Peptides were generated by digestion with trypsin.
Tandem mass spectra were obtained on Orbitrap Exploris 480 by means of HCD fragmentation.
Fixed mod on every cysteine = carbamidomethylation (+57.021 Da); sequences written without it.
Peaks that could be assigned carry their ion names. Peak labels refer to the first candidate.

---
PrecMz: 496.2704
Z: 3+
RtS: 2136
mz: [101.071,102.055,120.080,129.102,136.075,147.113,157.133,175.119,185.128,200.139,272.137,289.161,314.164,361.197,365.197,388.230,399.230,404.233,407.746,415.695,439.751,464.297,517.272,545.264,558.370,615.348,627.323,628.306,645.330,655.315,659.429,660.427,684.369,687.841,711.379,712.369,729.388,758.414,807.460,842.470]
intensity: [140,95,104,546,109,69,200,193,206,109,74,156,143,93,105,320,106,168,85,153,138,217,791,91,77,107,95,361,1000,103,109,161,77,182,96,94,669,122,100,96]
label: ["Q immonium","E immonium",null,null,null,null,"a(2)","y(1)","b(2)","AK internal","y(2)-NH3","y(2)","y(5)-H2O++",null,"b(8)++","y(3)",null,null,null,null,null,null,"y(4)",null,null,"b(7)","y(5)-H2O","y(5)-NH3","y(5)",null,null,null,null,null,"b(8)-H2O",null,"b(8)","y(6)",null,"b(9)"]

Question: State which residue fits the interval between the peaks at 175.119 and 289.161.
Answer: gap=114.042; residue=asparagine (N); residue mass=114.043

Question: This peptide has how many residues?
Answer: 14 residues in total.

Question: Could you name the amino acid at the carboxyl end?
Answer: R, that is, arginine.

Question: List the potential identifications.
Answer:
* IAKGSGTNIQEVNR (0.99)

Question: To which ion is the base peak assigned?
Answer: m/z 645.330 corresponds to y(5), i.e. the last 5 residues (QEVNR), charge 1+.

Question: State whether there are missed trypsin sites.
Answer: 1 skipped, after K3.